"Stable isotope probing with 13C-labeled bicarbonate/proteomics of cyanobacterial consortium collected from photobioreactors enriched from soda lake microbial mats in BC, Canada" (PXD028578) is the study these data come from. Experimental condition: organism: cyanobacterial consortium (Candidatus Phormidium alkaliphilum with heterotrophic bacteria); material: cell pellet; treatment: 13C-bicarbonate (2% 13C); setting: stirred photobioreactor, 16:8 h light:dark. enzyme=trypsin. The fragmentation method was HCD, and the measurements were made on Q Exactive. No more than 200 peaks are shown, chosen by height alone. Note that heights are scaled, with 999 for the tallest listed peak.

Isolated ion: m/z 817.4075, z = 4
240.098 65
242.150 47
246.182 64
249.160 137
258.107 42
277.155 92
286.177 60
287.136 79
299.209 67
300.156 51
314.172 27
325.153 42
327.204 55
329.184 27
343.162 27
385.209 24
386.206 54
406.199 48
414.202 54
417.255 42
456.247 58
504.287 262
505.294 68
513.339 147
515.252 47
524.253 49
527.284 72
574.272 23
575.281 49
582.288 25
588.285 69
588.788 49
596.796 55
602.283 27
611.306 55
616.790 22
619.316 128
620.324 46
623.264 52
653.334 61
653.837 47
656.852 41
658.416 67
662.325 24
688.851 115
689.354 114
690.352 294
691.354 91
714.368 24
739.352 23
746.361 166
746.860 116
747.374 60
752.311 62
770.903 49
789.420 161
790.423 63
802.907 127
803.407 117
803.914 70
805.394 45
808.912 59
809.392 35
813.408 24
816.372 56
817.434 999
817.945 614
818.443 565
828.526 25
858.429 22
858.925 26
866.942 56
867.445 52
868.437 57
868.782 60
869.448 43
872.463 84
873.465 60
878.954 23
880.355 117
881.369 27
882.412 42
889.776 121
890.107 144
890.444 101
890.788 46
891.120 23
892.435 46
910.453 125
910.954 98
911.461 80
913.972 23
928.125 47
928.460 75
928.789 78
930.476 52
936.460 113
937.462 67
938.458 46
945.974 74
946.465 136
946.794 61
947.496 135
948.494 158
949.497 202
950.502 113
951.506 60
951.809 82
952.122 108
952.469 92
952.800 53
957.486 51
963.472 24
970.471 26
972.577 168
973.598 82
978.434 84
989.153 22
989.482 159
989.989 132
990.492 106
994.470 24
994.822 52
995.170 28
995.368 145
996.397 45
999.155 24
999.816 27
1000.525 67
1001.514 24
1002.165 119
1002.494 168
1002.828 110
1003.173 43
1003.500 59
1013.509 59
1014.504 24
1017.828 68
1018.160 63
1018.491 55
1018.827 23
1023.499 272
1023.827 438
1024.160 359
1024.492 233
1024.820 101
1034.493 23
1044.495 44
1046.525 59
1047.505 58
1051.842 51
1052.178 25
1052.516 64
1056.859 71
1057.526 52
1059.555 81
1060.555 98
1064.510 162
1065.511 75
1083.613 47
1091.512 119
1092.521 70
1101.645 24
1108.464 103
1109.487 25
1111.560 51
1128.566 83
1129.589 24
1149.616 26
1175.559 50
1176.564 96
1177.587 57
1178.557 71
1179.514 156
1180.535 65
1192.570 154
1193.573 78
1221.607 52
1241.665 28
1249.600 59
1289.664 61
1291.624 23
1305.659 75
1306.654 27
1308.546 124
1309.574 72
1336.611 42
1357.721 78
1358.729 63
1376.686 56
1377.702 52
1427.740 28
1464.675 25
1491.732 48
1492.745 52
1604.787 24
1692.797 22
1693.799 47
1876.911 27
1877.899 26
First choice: VVSQADARGEYLSASQLDALQQM(ox)VADSNKR
Conf.: 99%
Modifications: oxidation on M23
Formula: C135H224N42O50S
Error: +0.4 ppm
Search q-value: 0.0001
Precursor neutral mass: 3265.601 Da
Assigned peaks:
417.255 y3
504.287 y4
619.316 y5
690.352 y6
789.420 y7
936.460 y8
1064.510 y9
1192.570 y10
596.796 y10^2
1305.659 y11
653.334 y11^2
1491.732 y13
746.361 y13^2
1604.787 y14
802.907 y14^2
866.942 y15^2
910.453 y16^2
989.482 y18^2
889.776 y24^3
928.125 y25^3
951.809 y26^3
994.470 y27^3
1023.499 y28^3
286.177 b3
1013.509 b10
1176.564 b11
1289.664 b12
1376.686 b13
688.851 b13^2
945.974 b18^2
602.283 y5-17
386.206 y7-18^2
872.463 y8-64
1000.525 y9-64
1046.525 y9-18
1047.505 y9-17
524.253 y9-17^2
1175.559 y10-17
588.285 y10-17^2
1241.665 y11-64
714.368 y13-64^2
858.429 y15-17^2
957.486 y18-64^2
582.288 b6-18
258.107 int. ADA
287.136 int. SQA
300.156 int. LDA
329.184 int. SQL
406.199 int. EYL
505.294 y4+i
588.788 y10-17^2+i
620.324 y5+i
653.837 y11^2+i
689.354 b13^2+i
691.354 y6+i
746.860 y13^2+i
790.423 y7+i
803.407 y14^2+i
803.914 y14^2+2i
858.925 y15-17^2+i
867.445 y15^2+i
873.465 y8-64+i
890.107 y24^3+i
890.444 y24^3+2i
910.954 y16^2+i
911.461 y16^2+2i
928.460 y25^3+i
928.789 y25^3+2i
937.462 y8+i
938.458 y8+2i
989.989 y18^2+i
990.492 y18^2+2i
1014.504 b10+i
1023.827 y28^3+i
1024.160 y28^3+2i
1024.492 y28^3+3i
1065.511 y9+i
1193.573 y10+i
1306.654 y11+i
1377.702 b13+i
1492.745 y13+i